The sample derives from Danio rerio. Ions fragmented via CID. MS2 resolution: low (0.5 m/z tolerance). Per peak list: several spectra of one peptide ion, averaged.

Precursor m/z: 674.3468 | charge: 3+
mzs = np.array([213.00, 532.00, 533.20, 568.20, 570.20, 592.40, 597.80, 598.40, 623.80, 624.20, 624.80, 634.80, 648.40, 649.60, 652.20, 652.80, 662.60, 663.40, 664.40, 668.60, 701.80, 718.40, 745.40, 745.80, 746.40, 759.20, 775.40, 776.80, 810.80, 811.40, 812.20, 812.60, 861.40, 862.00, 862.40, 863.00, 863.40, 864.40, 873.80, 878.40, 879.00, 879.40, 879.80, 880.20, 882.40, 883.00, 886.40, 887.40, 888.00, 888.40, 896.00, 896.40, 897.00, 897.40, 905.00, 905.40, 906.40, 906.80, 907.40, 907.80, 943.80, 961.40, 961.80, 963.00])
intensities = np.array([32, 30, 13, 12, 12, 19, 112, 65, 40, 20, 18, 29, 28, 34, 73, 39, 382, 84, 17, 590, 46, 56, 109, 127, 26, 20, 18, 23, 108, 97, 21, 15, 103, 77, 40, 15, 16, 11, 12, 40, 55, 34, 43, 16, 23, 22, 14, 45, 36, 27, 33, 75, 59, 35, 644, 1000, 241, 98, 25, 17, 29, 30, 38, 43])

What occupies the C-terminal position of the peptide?
Lysine, written K.

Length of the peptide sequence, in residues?
18 amino acid residues.

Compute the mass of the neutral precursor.
Mass (neutral) 2020.019 Da, computed as (m/z − 1.00728) × 3.

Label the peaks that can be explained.
- 623.80: y10 2+
- 701.80: y12 2+
- 745.80: y13 2+
- 810.80: y14 2+
- 861.40: y15 2+
- 905.40: y16 2+
- 961.40: y17 2+
- 597.80: y16-H2O 3+
- 668.60: prec-H2O 3+

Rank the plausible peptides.
VLSTMSVGYDHLSLEELK
Confidence in the match: 0.99

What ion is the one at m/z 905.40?
The ion at m/z 905.40 is y16 2+, corresponding to the last 16 residues (STMSVGYDHLSLEELK), charge 2+.

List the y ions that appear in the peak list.
y10, y12, y13, y14, y15, y16 and y17.